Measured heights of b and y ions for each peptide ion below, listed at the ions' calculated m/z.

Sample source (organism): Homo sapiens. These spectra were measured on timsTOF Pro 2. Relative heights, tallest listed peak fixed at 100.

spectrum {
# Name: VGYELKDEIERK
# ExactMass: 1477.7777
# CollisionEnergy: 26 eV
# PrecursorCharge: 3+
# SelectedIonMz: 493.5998
mz	I(rel)	ion
303.214	7	y_2
395.209	27	y_6^2
432.257	9	y_3
449.203	9	b_4
459.256	12	y_7^2
515.798	19	y_8^2
545.341	16	y_4
580.320	26	y_9^2
588.793	17	b_10^2
661.851	39	y_10^2
674.383	19	y_5
690.362	100	y_11^2
690.382	20	b_6
789.410	17	y_6
805.409	18	b_7
917.505	18	y_7
934.452	7	b_8
1030.589	20	y_8
1159.632	16	y_9
}

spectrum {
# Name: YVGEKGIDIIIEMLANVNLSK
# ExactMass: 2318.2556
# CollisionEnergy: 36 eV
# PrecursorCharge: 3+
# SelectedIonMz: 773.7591
mz	I(rel)	ion
234.145	22	y_2
347.229	28	y_3
431.719	19	b_8^2
461.272	17	y_4
488.261	28	b_9^2
495.276	22	y_9^2
544.803	30	b_10^2
559.797	23	y_10^2
560.340	26	y_5
577.298	12	b_5
601.345	26	b_11^2
616.339	21	y_11^2
665.866	100	b_12^2
674.383	35	y_6
729.423	11	y_13^2
731.387	25	b_13^2
745.420	46	y_7
747.404	25	b_7
787.929	19	b_14^2
823.447	26	b_15^2
858.504	34	y_8
862.430	24	b_8
975.515	37	b_9
989.545	62	y_9
1029.069	31	y_19^2
1043.566	16	b_19^2
1078.603	23	y_20^2
1088.599	26	b_10
1118.587	21	y_10
1201.683	4	b_11
1231.672	22	y_11
1330.725	12	b_12
1344.755	13	y_12
1461.766	16	b_13
}

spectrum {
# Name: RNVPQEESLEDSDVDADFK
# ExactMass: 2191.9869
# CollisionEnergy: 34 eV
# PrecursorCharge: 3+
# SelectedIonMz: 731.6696
mz	I(rel)	ion
271.151	30	b_2
294.181	34	y_2
362.690	55	b_6^2
370.220	64	b_3
409.208	29	y_3
427.212	57	b_7^2
470.728	40	b_8^2
480.245	55	y_4
527.270	53	b_9^2
570.738	31	y_10^2
591.791	49	b_10^2
595.272	31	y_5
595.331	75	b_5
627.280	100	y_11^2
692.821	40	b_12^2
694.341	56	y_6
724.374	27	b_6
750.334	50	b_13^2
809.368	56	y_7
853.416	36	b_7
896.400	43	y_8
912.395	25	y_16^2
940.448	60	b_8
1011.427	80	y_9
1053.532	40	b_9
1140.469	29	y_10
1182.575	31	b_10
1253.553	17	y_11
1340.585	16	y_12
1469.628	16	y_13
}

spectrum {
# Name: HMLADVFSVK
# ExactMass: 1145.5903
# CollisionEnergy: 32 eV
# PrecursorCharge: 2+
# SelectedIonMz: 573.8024
mz	I(rel)	ion
246.181	49	y_2
269.107	51	b_2
333.213	44	y_3
382.191	44	b_3
453.228	39	b_4
480.282	33	y_4
568.255	37	b_5
579.350	93	y_5
667.323	87	b_6
694.377	33	y_6
765.414	100	y_7
814.392	30	b_7
878.498	65	y_8
901.424	68	b_8
1000.492	29	b_9
1009.539	43	y_9
}

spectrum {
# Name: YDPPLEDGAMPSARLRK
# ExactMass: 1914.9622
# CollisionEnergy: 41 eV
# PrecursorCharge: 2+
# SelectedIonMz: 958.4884
mz	I(rel)	ion
416.298	98	y_3
473.203	35	b_4
572.399	100	y_4
715.330	82	b_6
958.415	10	b_9
958.561	70	y_8
}